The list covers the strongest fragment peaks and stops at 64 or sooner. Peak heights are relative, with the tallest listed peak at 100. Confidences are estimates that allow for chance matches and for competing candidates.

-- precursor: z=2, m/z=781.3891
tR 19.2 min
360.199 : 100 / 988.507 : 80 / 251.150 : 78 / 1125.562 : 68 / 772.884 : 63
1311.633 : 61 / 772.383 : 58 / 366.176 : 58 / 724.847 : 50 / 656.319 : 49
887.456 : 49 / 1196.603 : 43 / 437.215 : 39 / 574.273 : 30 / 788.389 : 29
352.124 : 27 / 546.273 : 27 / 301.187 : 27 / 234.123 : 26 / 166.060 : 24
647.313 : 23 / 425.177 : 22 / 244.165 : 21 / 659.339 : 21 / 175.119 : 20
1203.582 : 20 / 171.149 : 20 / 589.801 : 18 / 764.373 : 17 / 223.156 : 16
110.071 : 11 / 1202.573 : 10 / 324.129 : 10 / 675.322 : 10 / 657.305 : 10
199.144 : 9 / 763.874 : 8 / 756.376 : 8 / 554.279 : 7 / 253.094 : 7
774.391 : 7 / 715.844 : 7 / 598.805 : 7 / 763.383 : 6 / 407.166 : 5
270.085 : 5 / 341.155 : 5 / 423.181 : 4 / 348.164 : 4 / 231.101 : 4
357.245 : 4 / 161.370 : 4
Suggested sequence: LHDAHTVELADGQR (near certain, 99%)
Mods: none | Theoretical neutral mass: 1560.7645 Da | Bond coverage: 10 of 13 | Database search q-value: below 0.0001 | Protein match: NADPH-glutathione reductase (Pden_3669, A1B892) | Location: 118-131
Fragment assignments: 175.119: y1; 360.199: y3; 659.339: y6; 788.389: y7; 887.456: y8; 988.507: y9; 1125.562: y10; 1196.603: y11; 598.805: y11^2; 1311.633: y12; 656.319: y12^2; 724.847: y13^2; 251.150: b2; 366.176: b3; 437.215: b4; 574.273: b5; 675.322: b6; 774.391: b7; 1202.573: b11; 554.279: y10-H2O^2; 589.801: y11-H2O^2; 647.313: y12-H2O^2; 715.844: y13-H2O^2; 348.164: b3-H2O; 657.305: b6-H2O; 756.376: b7-H2O; 223.156: a2; 772.383: prec-H2O^2; 772.884: prec-NH3^2; 253.094: int HD; 324.129: int HDA; 425.177: int DAHT; 110.071: immonium H

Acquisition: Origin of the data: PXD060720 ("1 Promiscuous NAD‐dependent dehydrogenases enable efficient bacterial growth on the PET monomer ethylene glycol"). Source organism: Paracoccus denitrificans SD1. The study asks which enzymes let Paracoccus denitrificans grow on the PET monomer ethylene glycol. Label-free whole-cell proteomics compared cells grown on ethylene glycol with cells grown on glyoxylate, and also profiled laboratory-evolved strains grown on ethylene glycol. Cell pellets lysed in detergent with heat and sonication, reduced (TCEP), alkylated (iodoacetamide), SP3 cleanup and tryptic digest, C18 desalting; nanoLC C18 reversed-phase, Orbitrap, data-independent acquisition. Conditions of this sample: material: cells. Peptides were generated by digestion with trypsin. Data were collected with HCD fragmentation on Orbitrap Exploris 480.